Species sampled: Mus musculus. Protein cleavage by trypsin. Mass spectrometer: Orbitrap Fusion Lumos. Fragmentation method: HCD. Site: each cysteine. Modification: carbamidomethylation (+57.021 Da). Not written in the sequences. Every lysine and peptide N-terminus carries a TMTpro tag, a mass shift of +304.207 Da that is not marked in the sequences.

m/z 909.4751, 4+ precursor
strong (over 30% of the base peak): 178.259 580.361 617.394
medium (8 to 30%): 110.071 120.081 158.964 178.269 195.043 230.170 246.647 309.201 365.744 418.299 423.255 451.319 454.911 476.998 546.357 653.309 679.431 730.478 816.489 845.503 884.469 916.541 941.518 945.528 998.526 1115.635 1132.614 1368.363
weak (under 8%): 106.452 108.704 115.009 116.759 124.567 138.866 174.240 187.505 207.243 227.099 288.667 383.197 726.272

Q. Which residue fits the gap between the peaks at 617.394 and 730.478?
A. Spacing 113.084 -> leucine or isoleucine (L/I), residue mass 113.084.

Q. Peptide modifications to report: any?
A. Yes, it is modified: oxidation on M12.

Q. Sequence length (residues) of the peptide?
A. Residues: 27.

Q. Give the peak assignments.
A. 451.319 (y1) | 580.361 (y2) | 679.431 (y3) | 816.489 (y4) | 945.528 (y5) | 1115.635 (y7) | 884.469 (y13^2) | 998.526 (y15^2) | 418.299 (b1) | 546.357 (b2) | 617.394 (b3) | 730.478 (b4) | 845.503 (b5) | 916.541 (b6) | 1132.614 (b8) | 110.071 (imm(H))

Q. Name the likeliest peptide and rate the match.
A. IQAIDATDSCIM[+15.9949]DIGLDHMVGLEHVEK [0.85] or IQAIDATDSCIMDIGLDHM[+15.9949]VGLEHVEK [0.05]
The fragments leave the site open.

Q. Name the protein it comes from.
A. ATP synthase subunit s, mitochondrial (Dmac2l, Q9CRA7), residues 87 to 113.

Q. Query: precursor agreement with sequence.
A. m/z calculated: 909.4657. Resulting error: +10.3 ppm.

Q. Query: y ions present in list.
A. y1, y2, y3, y4, y5, y7, y13 and y15.